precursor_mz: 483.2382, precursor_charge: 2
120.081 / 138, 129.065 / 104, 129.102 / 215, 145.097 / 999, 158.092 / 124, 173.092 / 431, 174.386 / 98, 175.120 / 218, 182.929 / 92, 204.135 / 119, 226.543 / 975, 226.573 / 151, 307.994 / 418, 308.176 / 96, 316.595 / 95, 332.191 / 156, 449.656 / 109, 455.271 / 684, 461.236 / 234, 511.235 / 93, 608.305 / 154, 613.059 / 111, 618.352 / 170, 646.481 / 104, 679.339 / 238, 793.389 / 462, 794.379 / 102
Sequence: TANAFEQGK
How sure: 99%
Monoisotopic mass: 964.4614 Da
Matched intensity: 46%
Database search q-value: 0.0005
Neutral mass: 964.462 Da
Stretches of unproven order: T1-A2, G8-K9
Fragment matches: 120.081 is F immonium; 129.102 is y1-H2O; 145.097 is a2; 173.092 is b2; 204.135 is y2; 332.191 is y3; 461.236 is y4; 608.305 is y5; 679.339 is y6; 793.389 is y7

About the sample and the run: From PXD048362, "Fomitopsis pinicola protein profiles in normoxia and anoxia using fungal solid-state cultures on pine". Organism(s): Fomitopsis pinicola. The digestion used trypsin. Analysis was carried out on Orbitrap Exploris 480.